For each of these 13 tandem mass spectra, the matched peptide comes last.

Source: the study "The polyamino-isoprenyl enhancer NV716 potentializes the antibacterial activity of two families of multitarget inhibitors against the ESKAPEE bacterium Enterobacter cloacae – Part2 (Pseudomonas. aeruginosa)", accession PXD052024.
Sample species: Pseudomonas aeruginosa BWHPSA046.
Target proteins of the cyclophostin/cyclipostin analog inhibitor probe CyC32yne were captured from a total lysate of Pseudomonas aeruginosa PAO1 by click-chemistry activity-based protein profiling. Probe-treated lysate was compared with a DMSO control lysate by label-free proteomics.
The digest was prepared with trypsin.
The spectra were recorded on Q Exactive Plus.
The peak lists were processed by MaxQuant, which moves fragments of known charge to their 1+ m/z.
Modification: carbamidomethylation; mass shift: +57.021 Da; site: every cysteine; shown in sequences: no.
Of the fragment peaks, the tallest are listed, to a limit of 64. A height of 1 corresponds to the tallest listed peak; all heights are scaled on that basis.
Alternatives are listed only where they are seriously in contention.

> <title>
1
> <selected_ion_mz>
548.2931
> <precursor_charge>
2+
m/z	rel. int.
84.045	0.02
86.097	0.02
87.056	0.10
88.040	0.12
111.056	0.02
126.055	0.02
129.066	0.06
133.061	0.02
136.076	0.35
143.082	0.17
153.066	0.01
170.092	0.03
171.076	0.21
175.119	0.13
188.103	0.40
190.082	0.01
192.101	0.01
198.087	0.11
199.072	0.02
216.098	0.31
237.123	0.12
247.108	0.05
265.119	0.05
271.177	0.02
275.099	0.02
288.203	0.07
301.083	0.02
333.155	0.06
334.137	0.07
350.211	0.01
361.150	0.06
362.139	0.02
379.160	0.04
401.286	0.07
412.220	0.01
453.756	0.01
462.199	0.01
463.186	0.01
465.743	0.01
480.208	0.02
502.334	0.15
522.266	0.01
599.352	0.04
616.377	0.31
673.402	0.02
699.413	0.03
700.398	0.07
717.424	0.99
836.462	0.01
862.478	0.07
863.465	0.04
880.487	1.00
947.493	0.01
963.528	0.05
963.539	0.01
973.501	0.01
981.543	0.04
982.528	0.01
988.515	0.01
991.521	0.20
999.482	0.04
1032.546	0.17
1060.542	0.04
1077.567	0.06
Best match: NTYTNTLLR
Confidence: confident
Runners-up: n/a
Theoretical neutral mass: 1094.5720 Da
Share of listed intensity explained: 76%
Bond coverage: 8 of 8
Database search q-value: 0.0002
Peaks accounted for:
86.097	imm. L/I
87.056	a1
136.076	imm. Y
175.119	y1
188.103	a2
198.087	b2-18
199.072	b2-17
216.098	b2
237.123	internal TY-28
247.108	internal TY-18
265.119	internal TY
271.177	y2-17
288.203	y2
350.211	y6-18(2+)
361.150	b3-18
379.160	b3
401.286	y3
462.199	b4-18
463.186	b4-17
480.208	b4
502.334	y4
599.352	y5-17
616.377	y5
699.413	y6-18
700.398	y6-17
717.424	y6
862.478	y7-18
863.465	y7-17
880.487	y7
963.528	y8-18
981.543	y8

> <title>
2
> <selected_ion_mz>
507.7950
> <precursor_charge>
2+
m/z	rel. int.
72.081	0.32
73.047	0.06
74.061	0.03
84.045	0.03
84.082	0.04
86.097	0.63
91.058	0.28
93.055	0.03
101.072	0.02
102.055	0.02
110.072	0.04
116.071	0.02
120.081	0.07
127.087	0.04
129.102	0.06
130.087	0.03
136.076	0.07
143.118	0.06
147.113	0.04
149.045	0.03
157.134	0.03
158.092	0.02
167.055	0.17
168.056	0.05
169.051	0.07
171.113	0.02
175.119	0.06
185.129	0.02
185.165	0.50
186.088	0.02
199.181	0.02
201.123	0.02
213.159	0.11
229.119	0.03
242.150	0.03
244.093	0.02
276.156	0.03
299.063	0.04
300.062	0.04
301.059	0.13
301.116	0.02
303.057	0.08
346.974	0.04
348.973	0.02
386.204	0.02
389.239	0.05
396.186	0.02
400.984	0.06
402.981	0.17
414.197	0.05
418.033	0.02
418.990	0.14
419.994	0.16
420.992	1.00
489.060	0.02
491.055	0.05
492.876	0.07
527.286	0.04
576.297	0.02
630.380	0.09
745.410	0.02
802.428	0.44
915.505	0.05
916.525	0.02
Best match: VIGDGALIEK
Confidence: confident
Runners-up: n/a
Theoretical neutral mass: 1013.5757 Da
Share of listed intensity explained: 42%
Bond coverage: 7 of 9
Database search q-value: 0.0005
Peaks accounted for:
72.081	imm. V
84.045	imm. E-18
84.082	imm. K-17
86.097	imm. L/I
102.055	imm. E
129.102	y1-18
130.087	y1-17
147.113	y1
185.165	a2
213.159	b2
242.150	internal GAL
244.093	internal DGA
276.156	y2
301.116	internal GDGA
389.239	y3
630.380	y6
745.410	y7
802.428	y8
915.505	y9

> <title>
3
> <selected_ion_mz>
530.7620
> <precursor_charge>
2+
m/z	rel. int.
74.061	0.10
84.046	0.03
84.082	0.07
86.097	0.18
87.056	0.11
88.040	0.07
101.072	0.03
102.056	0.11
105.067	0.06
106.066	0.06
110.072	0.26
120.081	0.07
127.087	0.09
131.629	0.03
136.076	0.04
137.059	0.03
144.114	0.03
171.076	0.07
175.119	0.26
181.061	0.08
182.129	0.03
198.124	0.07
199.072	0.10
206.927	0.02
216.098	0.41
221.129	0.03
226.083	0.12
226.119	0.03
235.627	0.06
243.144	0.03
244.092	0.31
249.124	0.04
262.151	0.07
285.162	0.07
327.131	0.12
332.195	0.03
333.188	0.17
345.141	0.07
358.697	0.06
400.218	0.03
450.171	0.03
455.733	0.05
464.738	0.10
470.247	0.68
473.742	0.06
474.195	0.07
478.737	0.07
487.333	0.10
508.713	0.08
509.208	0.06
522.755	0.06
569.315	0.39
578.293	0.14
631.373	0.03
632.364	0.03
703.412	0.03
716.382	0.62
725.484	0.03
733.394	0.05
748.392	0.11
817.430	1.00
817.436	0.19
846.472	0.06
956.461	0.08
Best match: NETFVHASR
Confidence: confident
Runners-up: n/a
Theoretical neutral mass: 1059.5098 Da
Share of listed intensity explained: 70%
Bond coverage: 8 of 8
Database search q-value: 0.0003
Peaks accounted for:
74.061	imm. T
84.046	imm. E-18
87.056	a1
102.056	imm. E
110.072	imm. H
120.081	imm. F
175.119	y1
216.098	a2
221.129	internal TF-28
226.083	b2-18
235.627	y4(2+)
244.092	b2
249.124	internal TF
262.151	y2
285.162	y5(2+)
327.131	b3-18
333.188	y3
345.141	b3
358.697	y6(2+)
400.218	y7-18(2+)
464.738	y8-18(2+)
470.247	y4
473.742	y8(2+)
474.195	b4-18
569.315	y5
716.382	y6
817.430	y7

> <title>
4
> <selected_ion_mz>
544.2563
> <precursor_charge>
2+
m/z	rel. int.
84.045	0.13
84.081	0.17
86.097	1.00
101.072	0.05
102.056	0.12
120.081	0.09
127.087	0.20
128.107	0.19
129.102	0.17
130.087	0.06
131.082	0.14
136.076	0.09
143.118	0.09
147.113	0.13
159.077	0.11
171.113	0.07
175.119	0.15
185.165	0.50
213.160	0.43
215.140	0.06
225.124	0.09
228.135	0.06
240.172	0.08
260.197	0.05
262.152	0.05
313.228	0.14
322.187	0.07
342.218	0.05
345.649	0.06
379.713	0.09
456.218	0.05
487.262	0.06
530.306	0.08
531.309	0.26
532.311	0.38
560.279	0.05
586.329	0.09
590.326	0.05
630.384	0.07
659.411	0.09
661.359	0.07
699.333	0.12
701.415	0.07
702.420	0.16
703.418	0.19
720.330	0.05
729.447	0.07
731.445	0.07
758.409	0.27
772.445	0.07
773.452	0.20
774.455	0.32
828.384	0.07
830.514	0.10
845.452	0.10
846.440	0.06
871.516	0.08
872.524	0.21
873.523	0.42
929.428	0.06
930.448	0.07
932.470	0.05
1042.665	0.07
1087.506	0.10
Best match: SATETFEFR
Confidence: probable
Runners-up: n/a
Theoretical neutral mass: 1086.4982 Da
Share of listed intensity explained: 14%
Bond coverage: 5 of 8
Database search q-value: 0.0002
Peaks accounted for:
84.045	imm. E-18
102.056	imm. E
120.081	imm. F
131.082	a2
159.077	b2
175.119	y1
322.187	y2
456.218	y7-18(2+)
699.333	y5
828.384	y6
929.428	y7
1087.506	parent

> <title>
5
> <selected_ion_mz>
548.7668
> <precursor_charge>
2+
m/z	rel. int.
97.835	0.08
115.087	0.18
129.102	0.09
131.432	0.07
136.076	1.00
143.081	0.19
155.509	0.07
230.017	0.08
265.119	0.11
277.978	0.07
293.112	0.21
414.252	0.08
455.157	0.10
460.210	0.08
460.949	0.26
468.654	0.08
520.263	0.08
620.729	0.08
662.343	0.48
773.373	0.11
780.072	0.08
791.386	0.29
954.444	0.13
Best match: AAYEAAQGTSK
Confidence: probable
Runners-up: n/a
Theoretical neutral mass: 1095.5197 Da
Share of listed intensity explained: 72%
Bond coverage: 4 of 10
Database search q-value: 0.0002
Peaks accounted for:
115.087	a2
129.102	y1-18
136.076	imm. Y
143.081	b2
265.119	internal YE-28
293.112	internal YE
520.263	y5
662.343	y7
773.373	y8-18
791.386	y8
954.444	y9

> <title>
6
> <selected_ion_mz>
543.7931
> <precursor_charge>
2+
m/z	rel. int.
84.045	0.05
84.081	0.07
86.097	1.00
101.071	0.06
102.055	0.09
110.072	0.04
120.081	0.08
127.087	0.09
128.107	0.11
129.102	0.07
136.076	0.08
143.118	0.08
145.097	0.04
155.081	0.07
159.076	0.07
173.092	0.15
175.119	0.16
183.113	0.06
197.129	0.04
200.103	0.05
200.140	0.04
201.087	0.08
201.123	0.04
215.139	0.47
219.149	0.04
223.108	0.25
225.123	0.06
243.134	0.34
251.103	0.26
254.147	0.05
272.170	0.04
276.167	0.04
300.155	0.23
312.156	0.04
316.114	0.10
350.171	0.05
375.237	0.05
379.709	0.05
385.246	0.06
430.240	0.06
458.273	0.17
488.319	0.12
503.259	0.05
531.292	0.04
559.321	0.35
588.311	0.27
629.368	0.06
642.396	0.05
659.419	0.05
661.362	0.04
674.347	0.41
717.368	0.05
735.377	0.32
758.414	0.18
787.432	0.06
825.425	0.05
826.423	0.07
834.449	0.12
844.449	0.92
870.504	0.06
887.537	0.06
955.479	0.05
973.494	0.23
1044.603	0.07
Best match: IEGIDTPVSR
Confidence: confident
Runners-up: n/a
Theoretical neutral mass: 1085.5717 Da
Share of listed intensity explained: 54%
Bond coverage: 7 of 9
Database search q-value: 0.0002
Peaks accounted for:
84.045	imm. E-18
86.097	imm. L/I
102.055	imm. E
175.119	y1
197.129	internal PV
215.139	a2
225.123	b2-18
243.134	b2
300.155	b3
458.273	y4
559.321	y5
674.347	y6
787.432	y7
844.449	y8
955.479	y9-18
973.494	y9

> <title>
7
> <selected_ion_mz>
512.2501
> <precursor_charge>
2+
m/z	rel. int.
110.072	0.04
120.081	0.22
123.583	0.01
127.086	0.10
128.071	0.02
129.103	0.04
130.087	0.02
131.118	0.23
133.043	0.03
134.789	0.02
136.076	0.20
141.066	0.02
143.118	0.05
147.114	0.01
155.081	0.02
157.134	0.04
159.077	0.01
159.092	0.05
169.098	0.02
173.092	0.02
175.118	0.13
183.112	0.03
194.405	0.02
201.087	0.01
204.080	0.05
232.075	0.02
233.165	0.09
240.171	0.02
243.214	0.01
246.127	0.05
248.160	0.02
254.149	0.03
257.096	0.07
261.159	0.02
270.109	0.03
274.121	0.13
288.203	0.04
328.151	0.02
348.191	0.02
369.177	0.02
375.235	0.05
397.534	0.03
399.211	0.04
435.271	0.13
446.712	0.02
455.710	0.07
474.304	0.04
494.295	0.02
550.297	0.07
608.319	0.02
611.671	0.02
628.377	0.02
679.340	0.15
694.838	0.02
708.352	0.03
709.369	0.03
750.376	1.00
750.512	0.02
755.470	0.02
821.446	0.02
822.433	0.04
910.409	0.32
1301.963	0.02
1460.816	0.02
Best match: LCAEDFIR
Confidence: confident
Runners-up: n/a
Theoretical neutral mass: 1022.4855 Da
Share of listed intensity explained: 61%
Bond coverage: 7 of 7
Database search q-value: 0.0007
Peaks accounted for:
120.081	imm. F
133.043	imm. C(cam)
173.092	internal AE-28
175.118	y1
201.087	internal AE
204.080	internal CA-28
232.075	internal CA
233.165	internal FI-28
246.127	a2
261.159	internal FI
274.121	b2
288.203	y2
435.271	y3
455.710	y7(2+)
550.297	y4
679.340	y5
750.376	y6
910.409	y7

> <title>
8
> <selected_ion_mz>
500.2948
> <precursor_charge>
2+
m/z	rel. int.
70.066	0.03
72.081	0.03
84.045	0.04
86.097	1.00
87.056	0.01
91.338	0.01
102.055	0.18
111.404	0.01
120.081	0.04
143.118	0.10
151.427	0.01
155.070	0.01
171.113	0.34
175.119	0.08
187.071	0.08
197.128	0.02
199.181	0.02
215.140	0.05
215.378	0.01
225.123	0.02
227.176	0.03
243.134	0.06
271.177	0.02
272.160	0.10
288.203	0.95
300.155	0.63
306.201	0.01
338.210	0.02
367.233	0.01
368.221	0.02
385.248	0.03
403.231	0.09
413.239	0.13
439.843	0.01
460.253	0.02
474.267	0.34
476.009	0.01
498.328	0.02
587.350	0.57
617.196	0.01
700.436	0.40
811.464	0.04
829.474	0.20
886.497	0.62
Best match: LGELLADIR
Confidence: confident
Runners-up: n/a
Theoretical neutral mass: 998.5760 Da
Share of listed intensity explained: 94%
Bond coverage: 8 of 8
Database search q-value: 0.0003
Peaks accounted for:
84.045	imm. E-18
86.097	imm. L/I
102.055	imm. E
143.118	a2
171.113	b2
175.119	y1
187.071	internal GE
199.181	internal LL-28
215.140	internal EL-28
225.123	internal EL-18
227.176	internal LL
243.134	internal EL
271.177	y2-17
272.160	a3
288.203	y2
300.155	b3
403.231	y3
413.239	b4
474.267	y4
587.350	y5
700.436	y6
811.464	y7-18
829.474	y7
886.497	y8

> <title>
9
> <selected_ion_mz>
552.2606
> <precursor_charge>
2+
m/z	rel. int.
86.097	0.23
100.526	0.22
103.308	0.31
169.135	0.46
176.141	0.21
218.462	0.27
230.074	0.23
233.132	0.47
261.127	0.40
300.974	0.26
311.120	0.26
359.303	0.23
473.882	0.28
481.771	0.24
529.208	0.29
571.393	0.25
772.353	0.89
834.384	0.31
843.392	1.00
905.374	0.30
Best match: M(ox)IAPENQER
Confidence: probable
Runners-up: n/a
Theoretical neutral mass: 1102.5077 Da
Share of listed intensity explained: 42%
Bond coverage: 2 of 8
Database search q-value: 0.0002
Peaks accounted for:
86.097	imm. L/I
233.132	a2
261.127	b2
772.353	y6
843.392	y7

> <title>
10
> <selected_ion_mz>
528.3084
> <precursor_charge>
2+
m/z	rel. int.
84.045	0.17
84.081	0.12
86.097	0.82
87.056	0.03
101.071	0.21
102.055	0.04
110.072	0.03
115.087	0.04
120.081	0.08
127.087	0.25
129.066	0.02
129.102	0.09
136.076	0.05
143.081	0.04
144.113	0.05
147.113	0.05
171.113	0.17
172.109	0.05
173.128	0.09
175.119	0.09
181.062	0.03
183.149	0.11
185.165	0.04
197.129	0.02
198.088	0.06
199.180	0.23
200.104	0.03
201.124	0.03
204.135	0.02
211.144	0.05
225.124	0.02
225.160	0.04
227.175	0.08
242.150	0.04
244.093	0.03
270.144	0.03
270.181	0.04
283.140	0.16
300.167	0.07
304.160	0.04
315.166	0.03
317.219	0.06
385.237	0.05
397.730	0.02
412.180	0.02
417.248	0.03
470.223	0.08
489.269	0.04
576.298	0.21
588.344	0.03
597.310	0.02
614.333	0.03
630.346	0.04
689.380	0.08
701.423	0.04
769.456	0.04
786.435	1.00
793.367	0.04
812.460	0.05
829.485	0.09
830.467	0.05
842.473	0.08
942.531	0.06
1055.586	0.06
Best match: IGVPLSGDLGK
Confidence: confident
Runners-up: n/a
Theoretical neutral mass: 1054.6023 Da
Share of listed intensity explained: 53%
Bond coverage: 9 of 10
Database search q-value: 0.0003
Peaks accounted for:
84.081	imm. K-17
86.097	imm. L/I
129.102	y1-18
147.113	y1
171.113	b2
173.128	internal LS-28
183.149	internal PL-28
197.129	internal VP
201.124	internal LS
204.135	y2
211.144	internal PL
270.181	b3
317.219	y3
470.223	internal PLSGD
489.269	y5
576.298	y6
689.380	y7
786.435	y8
942.531	y10

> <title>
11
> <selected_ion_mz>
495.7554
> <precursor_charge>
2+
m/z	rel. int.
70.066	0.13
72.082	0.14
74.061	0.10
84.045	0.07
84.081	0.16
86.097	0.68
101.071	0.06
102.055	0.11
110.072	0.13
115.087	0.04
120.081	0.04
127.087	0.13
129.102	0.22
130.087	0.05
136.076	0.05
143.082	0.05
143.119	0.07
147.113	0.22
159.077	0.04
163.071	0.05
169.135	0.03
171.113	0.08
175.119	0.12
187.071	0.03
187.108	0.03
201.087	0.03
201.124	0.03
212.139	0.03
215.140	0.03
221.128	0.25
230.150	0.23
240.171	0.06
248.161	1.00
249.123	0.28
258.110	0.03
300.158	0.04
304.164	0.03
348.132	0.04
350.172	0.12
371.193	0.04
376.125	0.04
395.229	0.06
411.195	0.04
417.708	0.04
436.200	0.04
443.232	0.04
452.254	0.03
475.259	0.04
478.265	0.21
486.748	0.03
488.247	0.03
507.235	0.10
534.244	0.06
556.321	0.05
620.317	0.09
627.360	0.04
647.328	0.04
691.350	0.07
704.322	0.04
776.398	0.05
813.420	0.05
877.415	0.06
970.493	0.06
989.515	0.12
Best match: LGEALAM(ox)NR
Confidence: confident
Runners-up: n/a
Theoretical neutral mass: 989.4964 Da
Share of listed intensity explained: 28%
Bond coverage: 7 of 8
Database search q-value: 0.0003
Peaks accounted for:
84.045	imm. E-18
86.097	imm. L/I
102.055	imm. E
143.119	a2
171.113	b2
175.119	y1
258.110	internal GEA
300.158	b3
371.193	b4
436.200	y3
486.748	parent-18(2+)
507.235	y4
556.321	y5-64
620.317	y5
627.360	y6-64
691.350	y6
813.420	y8-64
877.415	y8

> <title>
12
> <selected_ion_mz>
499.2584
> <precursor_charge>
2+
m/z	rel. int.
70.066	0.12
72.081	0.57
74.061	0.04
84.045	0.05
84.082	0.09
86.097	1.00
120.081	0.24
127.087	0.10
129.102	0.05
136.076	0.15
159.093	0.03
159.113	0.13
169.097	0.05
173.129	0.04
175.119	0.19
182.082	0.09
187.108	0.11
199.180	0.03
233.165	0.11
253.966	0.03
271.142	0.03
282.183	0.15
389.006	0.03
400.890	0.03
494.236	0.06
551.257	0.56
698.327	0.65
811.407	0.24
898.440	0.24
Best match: VSLFGFGDR
Confidence: confident
Runners-up: n/a
Theoretical neutral mass: 996.5029 Da
Share of listed intensity explained: 80%
Bond coverage: 6 of 8
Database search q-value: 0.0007
Peaks accounted for:
72.081	imm. V
86.097	imm. L/I
120.081	imm. F
159.113	a2
169.097	b2-18
175.119	y1
187.108	b2
282.183	b3-18
494.236	y4
551.257	y5
698.327	y6
811.407	y7
898.440	y8

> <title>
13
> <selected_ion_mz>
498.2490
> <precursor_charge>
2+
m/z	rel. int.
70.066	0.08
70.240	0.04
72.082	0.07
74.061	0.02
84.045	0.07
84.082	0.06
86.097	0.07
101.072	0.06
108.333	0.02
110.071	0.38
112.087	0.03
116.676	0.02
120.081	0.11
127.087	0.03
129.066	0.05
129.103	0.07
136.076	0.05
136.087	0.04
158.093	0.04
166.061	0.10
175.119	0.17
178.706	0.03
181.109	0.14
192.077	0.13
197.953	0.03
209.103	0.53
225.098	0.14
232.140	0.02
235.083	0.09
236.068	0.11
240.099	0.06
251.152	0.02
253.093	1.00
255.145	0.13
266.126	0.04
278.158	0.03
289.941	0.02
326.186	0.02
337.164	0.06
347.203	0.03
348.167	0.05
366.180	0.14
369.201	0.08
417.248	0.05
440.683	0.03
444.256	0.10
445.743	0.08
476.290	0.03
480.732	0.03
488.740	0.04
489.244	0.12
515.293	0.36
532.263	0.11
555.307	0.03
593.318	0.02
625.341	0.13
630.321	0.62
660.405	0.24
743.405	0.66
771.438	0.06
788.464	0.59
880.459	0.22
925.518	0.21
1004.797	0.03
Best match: DHLDATAPR
Confidence: confident
Runners-up: n/a
Theoretical neutral mass: 994.4832 Da
Share of listed intensity explained: 54%
Bond coverage: 6 of 8
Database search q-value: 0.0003
Peaks accounted for:
70.066	imm. P
74.061	imm. T
86.097	imm. L/I
110.071	imm. H
112.087	imm. R-17
158.093	y1-17
175.119	y1
225.098	a2
235.083	b2-18
251.152	internal HL
253.093	b2
255.145	y2-17
326.186	y3-17
348.167	b3-18
366.180	b3
444.256	y4
489.244	parent-18(2+)
515.293	y5
630.321	y6
743.405	y7
880.459	y8